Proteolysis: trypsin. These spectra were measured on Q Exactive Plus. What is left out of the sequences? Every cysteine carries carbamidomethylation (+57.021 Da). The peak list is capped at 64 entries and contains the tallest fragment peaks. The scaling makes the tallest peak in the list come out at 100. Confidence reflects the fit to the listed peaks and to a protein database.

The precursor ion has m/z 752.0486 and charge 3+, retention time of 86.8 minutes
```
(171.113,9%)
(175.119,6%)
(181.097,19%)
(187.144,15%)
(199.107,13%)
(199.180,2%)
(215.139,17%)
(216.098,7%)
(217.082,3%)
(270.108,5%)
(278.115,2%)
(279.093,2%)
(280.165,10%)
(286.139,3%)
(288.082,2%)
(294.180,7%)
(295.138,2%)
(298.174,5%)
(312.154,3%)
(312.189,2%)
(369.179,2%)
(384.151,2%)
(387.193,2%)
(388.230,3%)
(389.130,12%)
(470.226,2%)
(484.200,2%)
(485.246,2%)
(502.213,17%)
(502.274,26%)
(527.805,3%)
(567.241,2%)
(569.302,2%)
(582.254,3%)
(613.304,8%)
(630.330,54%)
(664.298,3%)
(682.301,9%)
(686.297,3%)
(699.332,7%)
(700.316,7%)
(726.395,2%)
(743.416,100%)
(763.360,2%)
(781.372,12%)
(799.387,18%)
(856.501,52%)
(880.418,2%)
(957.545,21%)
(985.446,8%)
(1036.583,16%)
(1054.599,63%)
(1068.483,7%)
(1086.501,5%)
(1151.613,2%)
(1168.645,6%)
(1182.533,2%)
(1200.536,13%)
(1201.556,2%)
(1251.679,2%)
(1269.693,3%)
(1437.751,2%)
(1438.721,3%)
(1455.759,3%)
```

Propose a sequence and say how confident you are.
LTDGDPTVGETNPTIIQNNVR
Probability correct: 0.99
Other candidates: none

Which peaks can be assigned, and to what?
743.416: y6
1054.599: y9
630.330: y5
856.501: y7
502.274: y4
957.545: y8
181.097: internal PT-18
799.387: b8
502.213: b5
215.139: b2
1036.583: y9-18
187.144: a2
199.107: internal PT
1200.536: b12
389.130: internal TDGD
781.372: b8-18
280.165: internal PTV-18
682.301: b7-18
171.113: internal PT-28
613.304: y5-17
985.446: b10
700.316: b7
216.098: internal TN
1068.483: b11-18
175.119: y1
1168.645: y10
1086.501: b11
270.108: internal GDP
298.174: internal PTV
312.154: b3-18
388.230: y3
286.139: internal VGE
1269.693: y11
217.082: internal TD
1438.721: y13-17
527.805: y9^2
1455.759: y13
726.395: y6-17
1182.533: b12-18
1251.679: y11-18
1437.751: y13-18
288.082: internal DGD
1151.613: y10-17
369.179: b4-18
484.200: b5-18
485.246: y4-17
387.193: b4

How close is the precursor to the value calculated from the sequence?
The theoretical value, m/z 752.0485, yields a relative error of +0.1 ppm.

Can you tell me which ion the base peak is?
For m/z 743.416, the assignment is y6: the last 6 residues (IQNNVR), charge 1+.

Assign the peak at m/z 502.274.
Peak m/z 502.274 -> y4: the last 4 residues (NNVR), charge 1+.

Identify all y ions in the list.
y1, y3, y4, y5, y6, y7, y8, y9, y10, y11 and y13.